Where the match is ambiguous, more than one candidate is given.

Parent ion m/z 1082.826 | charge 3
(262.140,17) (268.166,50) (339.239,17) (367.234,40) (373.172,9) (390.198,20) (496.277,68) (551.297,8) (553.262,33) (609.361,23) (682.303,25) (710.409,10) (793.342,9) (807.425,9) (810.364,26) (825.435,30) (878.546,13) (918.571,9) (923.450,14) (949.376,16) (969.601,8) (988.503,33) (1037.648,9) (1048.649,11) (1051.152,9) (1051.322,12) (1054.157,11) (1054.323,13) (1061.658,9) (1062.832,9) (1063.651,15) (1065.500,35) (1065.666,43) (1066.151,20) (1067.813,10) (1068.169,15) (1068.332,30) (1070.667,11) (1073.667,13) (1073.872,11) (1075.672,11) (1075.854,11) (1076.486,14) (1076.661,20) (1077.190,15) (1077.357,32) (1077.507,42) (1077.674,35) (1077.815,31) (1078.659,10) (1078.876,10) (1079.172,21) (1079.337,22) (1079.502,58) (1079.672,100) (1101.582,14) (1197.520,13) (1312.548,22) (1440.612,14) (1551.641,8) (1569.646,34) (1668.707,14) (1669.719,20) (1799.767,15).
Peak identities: y2 +DK at 262.140 | y3 +Q at 390.198 | y4 +Y at 553.262 | y5 +E at 682.303 | y6 +Q at 810.364 | y7 +I at 923.450 | y9 +NC(+57.02) at 1197.520 | y10 +D at 1312.548 | y11 +Q at 1440.612 | y12 +E at 1569.646 | y13 +V at 1668.707 | y14 +M at 1799.767 | b3 +(+26.02)-AGL at 268.166 | b4 +V at 367.234 | b5 +E at 496.277 | b6 +I at 609.361 | b7 +T at 710.409 | b8 +D at 825.435 | b9 +Y at 988.503 | b10 +L at 1101.582 | y3-NH3 at 373.172 | y6-NH3 at 793.342 | y12-H2O at 1551.641 | b8-H2O at 807.425 | a4 at 339.239 | y13 isotope at 1669.719
First choice: (+26.02)-AGLVEITDYLSC(+57.02)VMVEQDNC(+57.02)IQEYQDK
ID confidence: strong, 90%
Lower-ranked matches: nothing close
Modifications: an acetaldehyde adduct on the N-terminus, carbamidomethylation on C12 and carbamidomethylation on C20
Calculated monoisotopic mass: 3245.4567 Da
Explained intensity: 43%
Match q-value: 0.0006
From protein: Sll1835 protein (sll1835, P73111)
Location: 224-250
Residues the ladder does not order: A1-L3, S11-V13, N19-C20, D26-K27

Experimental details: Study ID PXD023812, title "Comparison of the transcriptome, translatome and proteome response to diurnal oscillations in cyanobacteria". The sample analysed here came from Synechocystis sp. PCC 6803 substr. GT-I. The sample: strain: PCC 6803 substrain GT-I; material: cells; medium: BG-11; setting: turbidostat photobioreactor, artificial day-night light regime, 7% CO2. Enzyme: trypsin. Spectra from Q Exactive HF, fragmentation method HCD.